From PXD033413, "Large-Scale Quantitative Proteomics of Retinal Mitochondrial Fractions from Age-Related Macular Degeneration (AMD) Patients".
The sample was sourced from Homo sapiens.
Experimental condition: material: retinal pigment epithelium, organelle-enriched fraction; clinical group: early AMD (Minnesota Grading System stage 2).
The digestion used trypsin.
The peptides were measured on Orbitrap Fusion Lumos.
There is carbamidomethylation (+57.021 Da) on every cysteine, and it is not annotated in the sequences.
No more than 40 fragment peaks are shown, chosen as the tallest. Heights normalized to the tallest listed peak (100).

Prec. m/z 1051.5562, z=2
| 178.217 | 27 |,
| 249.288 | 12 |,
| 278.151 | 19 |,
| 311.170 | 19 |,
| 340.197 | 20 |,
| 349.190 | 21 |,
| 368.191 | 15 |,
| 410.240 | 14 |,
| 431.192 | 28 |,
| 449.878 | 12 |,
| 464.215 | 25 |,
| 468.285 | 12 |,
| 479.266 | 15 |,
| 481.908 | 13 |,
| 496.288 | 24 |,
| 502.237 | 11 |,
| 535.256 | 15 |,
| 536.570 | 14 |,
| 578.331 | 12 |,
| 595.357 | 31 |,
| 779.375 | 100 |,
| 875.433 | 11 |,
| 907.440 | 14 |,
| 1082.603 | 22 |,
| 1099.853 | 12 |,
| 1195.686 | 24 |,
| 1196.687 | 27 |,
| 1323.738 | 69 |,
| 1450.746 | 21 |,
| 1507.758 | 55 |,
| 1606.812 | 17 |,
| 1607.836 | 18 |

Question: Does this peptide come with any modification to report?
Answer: No modification to report.

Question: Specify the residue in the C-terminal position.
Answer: Lysine, written K.

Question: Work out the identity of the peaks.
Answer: 779.375 [y7], 1323.738 [b13], 1507.758 [y14], 595.357 [b6], 431.192 [int PFAD], 1196.687 [b12+i], 464.215 [y4], 496.288 [b5], 1195.686 [b12], 1082.603 [b11], 349.190 [y3], 1450.746 [y13], 278.151 [y2], 311.170 [int PNV], 1606.812 [y15], 479.266 [b5-NH3], 535.256 [y5], 368.191 [int GPNV], 907.440 [y8], 410.240 [int PNVV], 578.331 [b6-NH3]

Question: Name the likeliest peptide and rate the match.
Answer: KGPNVVGPYGLLQPFADAMK - 0.99